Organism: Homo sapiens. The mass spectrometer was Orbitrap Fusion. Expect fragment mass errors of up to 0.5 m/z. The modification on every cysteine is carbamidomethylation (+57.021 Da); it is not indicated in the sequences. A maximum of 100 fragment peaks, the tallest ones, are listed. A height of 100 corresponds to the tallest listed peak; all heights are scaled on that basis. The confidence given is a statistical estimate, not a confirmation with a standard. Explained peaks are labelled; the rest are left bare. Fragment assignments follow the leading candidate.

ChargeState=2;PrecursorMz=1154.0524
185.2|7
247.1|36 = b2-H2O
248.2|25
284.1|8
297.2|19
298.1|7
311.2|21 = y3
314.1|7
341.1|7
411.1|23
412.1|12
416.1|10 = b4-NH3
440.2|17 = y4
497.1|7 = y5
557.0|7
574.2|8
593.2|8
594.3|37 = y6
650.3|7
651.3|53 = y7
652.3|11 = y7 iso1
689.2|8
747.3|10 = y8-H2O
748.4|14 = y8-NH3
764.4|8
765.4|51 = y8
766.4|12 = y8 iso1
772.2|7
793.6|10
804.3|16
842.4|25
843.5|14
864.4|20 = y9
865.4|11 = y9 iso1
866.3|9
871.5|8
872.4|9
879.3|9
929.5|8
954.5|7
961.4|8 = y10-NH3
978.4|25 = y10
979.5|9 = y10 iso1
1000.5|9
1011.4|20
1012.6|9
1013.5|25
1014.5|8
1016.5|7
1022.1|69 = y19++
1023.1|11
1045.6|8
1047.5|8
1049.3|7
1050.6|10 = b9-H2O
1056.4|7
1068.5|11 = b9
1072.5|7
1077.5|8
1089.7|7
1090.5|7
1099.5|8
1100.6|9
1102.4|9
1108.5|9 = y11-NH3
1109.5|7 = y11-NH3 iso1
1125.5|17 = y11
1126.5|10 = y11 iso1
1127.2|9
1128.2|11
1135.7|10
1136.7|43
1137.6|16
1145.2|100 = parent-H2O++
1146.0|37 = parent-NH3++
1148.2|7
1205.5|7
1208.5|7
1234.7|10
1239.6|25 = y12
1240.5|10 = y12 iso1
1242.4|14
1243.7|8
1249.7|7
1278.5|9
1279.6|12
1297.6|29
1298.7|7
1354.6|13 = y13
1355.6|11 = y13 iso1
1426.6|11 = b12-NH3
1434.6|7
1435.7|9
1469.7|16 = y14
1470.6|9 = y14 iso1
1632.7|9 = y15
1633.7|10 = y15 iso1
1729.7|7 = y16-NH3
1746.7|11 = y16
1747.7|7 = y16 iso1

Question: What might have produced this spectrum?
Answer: {"QK(+8)PAQNYDDNFNVNGPGEGVK(+8)": 0.99}

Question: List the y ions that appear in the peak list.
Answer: y3, y4, y5, y6, y7, y8, y9, y10, y11, y12, y13, y14, y15, y16 and y19.

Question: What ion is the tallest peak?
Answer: m/z: 1145.2 | Ion: parent-H2O++ | Description: the whole peptide after loss of water

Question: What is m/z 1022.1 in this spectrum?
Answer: Identity of m/z 1022.1: y19++ - the last 19 residues (PAQNYDDNFNVNGPGEGVK), charge 2+.